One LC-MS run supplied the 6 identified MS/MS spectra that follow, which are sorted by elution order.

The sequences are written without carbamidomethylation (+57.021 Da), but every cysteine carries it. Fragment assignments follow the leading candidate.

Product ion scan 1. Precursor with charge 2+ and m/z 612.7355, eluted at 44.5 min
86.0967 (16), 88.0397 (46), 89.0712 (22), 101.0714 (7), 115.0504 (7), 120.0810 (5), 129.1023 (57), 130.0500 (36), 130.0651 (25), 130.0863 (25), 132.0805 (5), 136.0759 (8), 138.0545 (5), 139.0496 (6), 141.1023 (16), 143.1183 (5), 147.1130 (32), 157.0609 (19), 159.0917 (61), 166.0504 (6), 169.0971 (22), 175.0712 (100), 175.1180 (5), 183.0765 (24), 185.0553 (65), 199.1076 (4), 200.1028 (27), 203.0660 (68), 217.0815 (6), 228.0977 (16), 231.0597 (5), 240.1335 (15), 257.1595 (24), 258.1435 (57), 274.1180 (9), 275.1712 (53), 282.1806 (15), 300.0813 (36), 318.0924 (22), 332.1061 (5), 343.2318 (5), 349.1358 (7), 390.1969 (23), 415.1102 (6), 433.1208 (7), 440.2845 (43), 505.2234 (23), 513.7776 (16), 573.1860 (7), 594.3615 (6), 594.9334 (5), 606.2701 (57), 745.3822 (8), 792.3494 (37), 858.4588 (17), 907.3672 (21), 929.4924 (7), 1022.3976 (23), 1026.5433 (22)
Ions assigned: 88.0397 is a1 | 101.0714 is imm(Q) | 129.1023 is y1-H2O | 130.0863 is y1-NH3 | 147.1130 is y1 | 159.0917 is imm(W) | 175.0712 is a2 | 185.0553 is b2-H2O | 203.0660 is b2 | 217.0815 is internal-TD | 231.0597 is internal-DD | 257.1595 is y2-H2O | 258.1435 is y2-NH3 | 275.1712 is y2 | 300.0813 is b3-H2O | 318.0924 is b3 | 332.1061 is internal-TDD | 390.1969 is y3 | 415.1102 is b4-H2O | 433.1208 is b4 | 505.2234 is y4 | 606.2701 is y5 | 792.3494 is y6 | 907.3672 is y7 | 1022.3976 is y8
Peptide call: DSDDWTDDQK
Posterior probability: 0.99
Alternatives: none close
Elemental formula: C49H69N13O24

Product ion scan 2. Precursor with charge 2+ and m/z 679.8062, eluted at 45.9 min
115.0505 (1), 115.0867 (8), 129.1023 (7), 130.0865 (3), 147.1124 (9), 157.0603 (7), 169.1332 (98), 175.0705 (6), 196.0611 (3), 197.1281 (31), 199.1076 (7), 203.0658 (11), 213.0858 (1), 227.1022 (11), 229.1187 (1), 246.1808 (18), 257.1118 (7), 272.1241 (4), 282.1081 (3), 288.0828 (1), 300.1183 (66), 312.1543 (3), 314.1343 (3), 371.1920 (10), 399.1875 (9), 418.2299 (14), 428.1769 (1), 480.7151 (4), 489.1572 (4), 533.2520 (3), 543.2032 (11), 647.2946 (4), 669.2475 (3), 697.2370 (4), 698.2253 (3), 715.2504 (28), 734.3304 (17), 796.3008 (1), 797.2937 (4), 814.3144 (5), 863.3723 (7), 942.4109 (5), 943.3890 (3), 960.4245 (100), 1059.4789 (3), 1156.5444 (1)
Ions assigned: 129.1023 is y1-H2O | 130.0865 is y1-NH3 | 147.1124 is y1 | 169.1332 is internal-PV-CO | 175.0705 is a2 | 197.1281 is internal-PV | 199.1076 is internal-PE-CO | 203.0658 is b2 | 213.0858 is internal-DP | 227.1022 is internal-PE | 246.1808 is y2 | 272.1241 is a3 | 282.1081 is b3-H2O | 288.0828 is internal-DGD | 300.1183 is b3 | 312.1543 is internal-DPV | 314.1343 is internal-PES | 371.1920 is a4 | 399.1875 is b4 | 418.2299 is y4 | 428.1769 is internal-PESN | 480.7151 is y9++ | 533.2520 is y5 | 543.2032 is internal-PESND | 647.2946 is y6 | 734.3304 is y7 | 863.3723 is y8 | 942.4109 is y9-H2O | 960.4245 is y9 | 1156.5444 is y11
Peptide call: SDPVPESNDGDVK
Posterior probability: 0.99
Alternatives: none close
Elemental formula: C55H87N15O25

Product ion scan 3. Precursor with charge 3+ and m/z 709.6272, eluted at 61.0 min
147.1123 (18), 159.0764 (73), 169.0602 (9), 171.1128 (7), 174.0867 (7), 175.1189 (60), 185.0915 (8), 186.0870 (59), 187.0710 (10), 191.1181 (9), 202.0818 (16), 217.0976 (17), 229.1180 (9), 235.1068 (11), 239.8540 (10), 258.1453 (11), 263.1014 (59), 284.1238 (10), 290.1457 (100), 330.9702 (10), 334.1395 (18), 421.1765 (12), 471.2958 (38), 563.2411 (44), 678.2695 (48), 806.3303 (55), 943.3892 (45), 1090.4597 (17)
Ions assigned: 159.0764 is b2 | 174.0867 is internal-NS-CO | 175.1189 is y1 | 187.0710 is internal-DA | 202.0818 is internal-NS | 235.1068 is internal-FD-CO | 263.1014 is internal-FD | 290.1457 is y2 | 334.1395 is internal-AFD | 421.1765 is b4 | 563.2411 is y5 | 678.2695 is y6 | 806.3303 is y7 | 943.3892 is y8 | 1090.4597 is y9
Peptide call: SAFDAETNSNFHQDSADDR
Posterior probability: 0.99
Alternatives: none close
Elemental formula: C86H123N27O37

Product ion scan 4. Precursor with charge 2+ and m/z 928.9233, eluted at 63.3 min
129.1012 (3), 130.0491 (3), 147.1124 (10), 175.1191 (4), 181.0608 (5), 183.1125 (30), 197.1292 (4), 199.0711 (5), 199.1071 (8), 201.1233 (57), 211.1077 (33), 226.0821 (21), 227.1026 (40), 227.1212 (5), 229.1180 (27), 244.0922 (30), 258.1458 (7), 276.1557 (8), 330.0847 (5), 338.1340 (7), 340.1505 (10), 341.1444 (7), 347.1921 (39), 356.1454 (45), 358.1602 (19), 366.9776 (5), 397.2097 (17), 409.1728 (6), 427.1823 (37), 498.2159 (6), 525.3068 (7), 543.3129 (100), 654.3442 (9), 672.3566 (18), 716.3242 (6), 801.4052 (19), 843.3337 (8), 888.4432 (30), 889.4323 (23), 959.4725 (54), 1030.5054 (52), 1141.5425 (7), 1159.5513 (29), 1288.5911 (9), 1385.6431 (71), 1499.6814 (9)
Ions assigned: 129.1012 is y1-H2O | 147.1124 is y1 | 197.1292 is internal-PV | 199.1071 is internal-PE-CO | 201.1233 is a2 | 211.1077 is b2-H2O | 226.0821 is internal-EN-H2O | 227.1026 is internal-PE | 229.1180 is b2 | 244.0922 is internal-EN | 258.1458 is y2-H2O | 276.1557 is y2 | 338.1340 is internal-PEE-H2O | 340.1505 is b3-H2O | 341.1444 is internal-ENP | 347.1921 is y3 | 356.1454 is internal-PEE | 358.1602 is b3 | 397.2097 is internal-EPVA | 427.1823 is internal-PEEA | 498.2159 is internal-PEEAA | 525.3068 is y5-H2O | 543.3129 is y5 | 654.3442 is y6-H2O | 672.3566 is y6 | 801.4052 is y7 | 959.4725 is y9 | 1030.5054 is y10 | 1141.5425 is y11-H2O | 1159.5513 is y11 | 1288.5911 is y12 | 1385.6431 is y13 | 1499.6814 is y14
Peptide call: EVENPEEAASEEPVAEK
Posterior probability: 0.99
Alternatives: none close
Elemental formula: C77H121N19O34

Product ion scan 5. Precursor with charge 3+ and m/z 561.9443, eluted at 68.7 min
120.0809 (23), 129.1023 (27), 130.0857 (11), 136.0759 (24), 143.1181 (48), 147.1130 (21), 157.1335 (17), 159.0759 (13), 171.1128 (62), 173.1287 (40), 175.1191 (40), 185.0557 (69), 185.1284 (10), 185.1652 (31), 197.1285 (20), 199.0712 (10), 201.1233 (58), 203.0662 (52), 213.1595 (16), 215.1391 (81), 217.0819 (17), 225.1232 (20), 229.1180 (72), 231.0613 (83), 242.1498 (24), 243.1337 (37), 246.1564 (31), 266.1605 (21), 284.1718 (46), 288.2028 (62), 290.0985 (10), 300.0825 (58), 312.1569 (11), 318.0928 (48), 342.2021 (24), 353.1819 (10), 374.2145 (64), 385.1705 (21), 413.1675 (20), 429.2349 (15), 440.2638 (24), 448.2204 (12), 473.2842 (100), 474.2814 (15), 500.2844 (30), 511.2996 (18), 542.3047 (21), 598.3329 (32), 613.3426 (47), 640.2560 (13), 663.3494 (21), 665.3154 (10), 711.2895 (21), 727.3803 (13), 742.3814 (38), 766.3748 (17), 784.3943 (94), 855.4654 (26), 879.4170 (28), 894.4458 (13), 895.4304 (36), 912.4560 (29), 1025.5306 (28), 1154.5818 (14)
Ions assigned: 129.1023 is y1-H2O | 130.0857 is y1-NH3 | 147.1130 is y1 | 203.0662 is a2 | 231.0613 is b2 | 266.1605 is y2-H2O | 284.1718 is y2 | 290.0985 is a3 | 300.0825 is b3-H2O | 318.0928 is b3 | 342.2021 is internal-IVE | 413.1675 is b4-H2O | 429.2349 is internal-SIVE | 440.2638 is y4 | 448.2204 is y9-NH3++ | 511.2996 is y5 | 598.3329 is y6 | 727.3803 is y7 | 784.3943 is y8 | 894.4458 is y9-H2O | 895.4304 is y9-NH3 | 912.4560 is y9 | 1025.5306 is y10 | 1154.5818 is y11
Peptide call: DDSIVEIQGESAGVHK
Posterior probability: 0.99
Alternatives: none close
Elemental formula: C70H114N20O28

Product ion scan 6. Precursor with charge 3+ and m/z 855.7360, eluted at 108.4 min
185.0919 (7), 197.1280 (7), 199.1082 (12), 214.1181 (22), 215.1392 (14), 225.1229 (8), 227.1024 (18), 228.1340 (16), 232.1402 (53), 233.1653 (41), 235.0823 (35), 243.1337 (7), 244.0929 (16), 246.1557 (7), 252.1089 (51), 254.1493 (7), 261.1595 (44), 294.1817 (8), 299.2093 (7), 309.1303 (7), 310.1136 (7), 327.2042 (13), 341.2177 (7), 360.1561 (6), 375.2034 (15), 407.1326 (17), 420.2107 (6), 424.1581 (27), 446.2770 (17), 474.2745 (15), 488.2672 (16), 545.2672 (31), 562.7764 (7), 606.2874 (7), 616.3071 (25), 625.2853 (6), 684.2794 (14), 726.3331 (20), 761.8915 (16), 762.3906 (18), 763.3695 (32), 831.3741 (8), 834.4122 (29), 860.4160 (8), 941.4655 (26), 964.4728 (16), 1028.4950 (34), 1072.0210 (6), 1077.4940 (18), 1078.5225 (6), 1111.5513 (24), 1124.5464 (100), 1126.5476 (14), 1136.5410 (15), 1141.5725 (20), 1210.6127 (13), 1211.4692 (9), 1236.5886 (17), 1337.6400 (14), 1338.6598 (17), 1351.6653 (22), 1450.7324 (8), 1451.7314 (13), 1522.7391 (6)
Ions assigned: 199.1082 is internal-PT | 228.1340 is internal-GGI | 232.1402 is y2 | 235.0823 is b2-NH3 | 252.1089 is b2 | 309.1303 is b3 | 310.1136 is internal-HGD | 341.2177 is internal-GGIL | 360.1561 is internal-PFD | 407.1326 is b4-NH3 | 424.1581 is b4 | 545.2672 is y5 | 562.7764 is y11-NH3++ | 616.3071 is y6 | 684.2794 is b6 | 761.8915 is y16++ | 762.3906 is y16++ isotope | 763.3695 is y7 | 834.4122 is y8 | 941.4655 is y19++ | 1028.4950 is y10 | 1124.5464 is y11-NH3 | 1141.5725 is y11 | 1351.6653 is y14-NH3
Peptide call: NHGDPYPFDGPGGILGHAFAPTDGR
Posterior probability: 0.99
Alternatives: none close
Elemental formula: C115H161N33O35

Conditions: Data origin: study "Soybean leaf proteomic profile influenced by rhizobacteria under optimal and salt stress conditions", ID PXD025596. Species: Glycine max. Sample details: material: leaf; setting: growth chamber, vermiculite; time: 28 days after planting. Protease: trypsin. Run on Q Exactive HF.